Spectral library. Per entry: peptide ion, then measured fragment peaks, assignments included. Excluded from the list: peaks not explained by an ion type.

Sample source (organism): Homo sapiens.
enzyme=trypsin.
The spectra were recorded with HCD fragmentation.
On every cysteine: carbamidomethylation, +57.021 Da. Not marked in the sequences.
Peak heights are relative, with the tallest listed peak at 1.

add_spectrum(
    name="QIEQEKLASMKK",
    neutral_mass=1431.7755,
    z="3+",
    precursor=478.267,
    data=[
    (101.071,0.08,"a1"),
    (102.055,0.16,"E immonium"),
    (104.053,0.03,"M immonium"),
    (129.102,1.00,"y1-H2O"),
    (130.086,0.17,"y1-NH3"),
    (147.112,0.27,"y1"),
    (214.154,0.17,"a2"),
    (224.139,0.07,"b2-H2O"),
    (225.123,0.11,"b2-NH3"),
    (240.097,0.08,"int EQ-H2O"),
    (240.134,0.10,"int EK-H2O"),
    (258.108,0.09,"int EQ"),
    (258.144,0.04,"int EK"),
    (260.142,0.07,"int MK"),
    (275.207,0.10,"y2"),
    (282.661,0.03,"y5++"),
    (339.203,0.04,"y6++"),
    (353.181,0.05,"b3-H2O"),
    (354.165,0.05,"b3-NH3"),
    (371.192,0.03,"b3"),
    (386.204,0.03,"int QEK"),
    (403.251,0.07,"y7++"),
    (406.247,0.05,"y3"),
    (426.233,0.11,"b7-H2O++"),
    (458.767,0.08,"y8-H2O++"),
    (467.772,0.06,"y8++"),
    (472.261,0.74,"precursor-H2O+++"),
    (481.239,0.07,"b4-H2O"),
    (482.223,0.04,"b4-NH3"),
    (493.279,0.26,"y4"),
    (522.796,0.15,"y9-H2O++"),
    (523.290,0.17,"y9-NH3++"),
    (531.801,0.09,"y9++"),
    (546.306,0.04,"y5-H2O"),
    (564.316,0.36,"y5"),
    (587.317,0.30,"y10-H2O++"),
    (596.322,0.30,"y10++"),
    (610.281,0.13,"b5-H2O"),
    (611.264,0.08,"b5-NH3"),
    (634.835,0.09,"b11-H2O++"),
    (643.840,0.08,"b11++"),
    (652.864,0.07,"y11++"),
    (659.389,0.03,"y6-H2O"),
    (677.399,0.25,"y6"),
    (738.376,0.07,"b6-H2O"),
    (739.365,0.03,"b6-NH3"),
    (805.494,0.04,"y7"),
    (852.444,0.06,"b7-NH3"),
    (934.536,0.04,"y8")
]
)
P(correct): 99%

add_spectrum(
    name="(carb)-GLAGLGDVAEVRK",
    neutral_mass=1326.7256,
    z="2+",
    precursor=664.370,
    data=[
    (101.072,0.13,"int AG-CO"),
    (112.087,0.03,"R-NH3 immonium"),
    (129.066,0.04,"int AG"),
    (129.103,0.24,"y1-H2O"),
    (130.087,0.11,"y1-NH3"),
    (143.118,0.18,"int GL-CO"),
    (147.113,0.18,"y1"),
    (171.113,0.14,"int GL"),
    (186.123,0.15,"a2"),
    (214.119,1.00,"b2"),
    (242.150,0.10,"int LAG"),
    (257.161,0.05,"a3"),
    (285.156,0.83,"b3"),
    (299.172,0.08,"int AGLG"),
    (303.216,0.08,"y2"),
    (342.178,0.85,"b4"),
    (402.283,0.22,"y3"),
    (437.242,0.09,"y8++"),
    (455.262,0.04,"b5"),
    (493.783,0.05,"y9++"),
    (522.297,0.11,"y10++"),
    (531.324,0.08,"y4"),
    (557.814,0.05,"y11++"),
    (602.363,0.23,"y5"),
    (614.354,0.03,"y12++"),
    (701.432,0.39,"y6"),
    (816.456,0.16,"y7"),
    (873.481,0.84,"y8"),
    (1043.582,0.45,"y10"),
    (1114.625,0.15,"y11")
]
)
P(correct): 99%